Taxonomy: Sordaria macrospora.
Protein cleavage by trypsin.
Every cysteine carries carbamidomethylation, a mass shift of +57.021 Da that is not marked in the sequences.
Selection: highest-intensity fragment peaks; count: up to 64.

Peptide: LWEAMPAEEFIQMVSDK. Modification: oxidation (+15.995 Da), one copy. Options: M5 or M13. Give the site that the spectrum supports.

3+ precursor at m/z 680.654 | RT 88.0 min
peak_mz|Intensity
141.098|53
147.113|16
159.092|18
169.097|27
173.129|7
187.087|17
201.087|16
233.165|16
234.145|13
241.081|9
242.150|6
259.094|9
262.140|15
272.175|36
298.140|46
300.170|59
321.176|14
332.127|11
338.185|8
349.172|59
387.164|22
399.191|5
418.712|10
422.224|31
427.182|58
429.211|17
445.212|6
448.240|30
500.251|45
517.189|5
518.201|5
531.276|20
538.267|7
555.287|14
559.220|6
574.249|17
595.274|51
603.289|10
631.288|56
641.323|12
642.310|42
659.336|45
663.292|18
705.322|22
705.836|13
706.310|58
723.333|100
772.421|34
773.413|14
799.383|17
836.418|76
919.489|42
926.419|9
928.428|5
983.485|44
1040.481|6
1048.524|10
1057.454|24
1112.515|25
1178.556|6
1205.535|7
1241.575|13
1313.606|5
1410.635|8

M13 is the site: LWEAMPAEEFIQM(ox)VSDK. Placement on M13 fits b5 at 631.288, y6 at 723.333 and y7 at 836.418; placement on M5 does not.

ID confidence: 99%
Peak labels:
723.333	y6
836.418	y7
300.170	b2
349.172	y3
706.310	y6-NH3
427.182	internal PAEE
631.288	b5
595.274	y5
298.140	y5 2+
659.336	y6-CH4SO
500.251	b4
983.485	y8
919.489	y8-CH4SO
272.175	a2
772.421	y7-CH4SO
448.240	y4
169.097	internal PA
1057.454	b9
387.164	internal WEA
531.276	y5-CH4SO
159.092	immonium W
799.383	b7
574.249	internal PAEEF
429.211	b3
147.113	y1
201.087	internal EA
262.140	y2
1241.575	y10
332.127	internal EAM
1048.524	y9-CH4SO
418.712	y7 2+
259.094	internal EE
241.081	internal EE-H2O
242.150	internal IQ
928.428	b8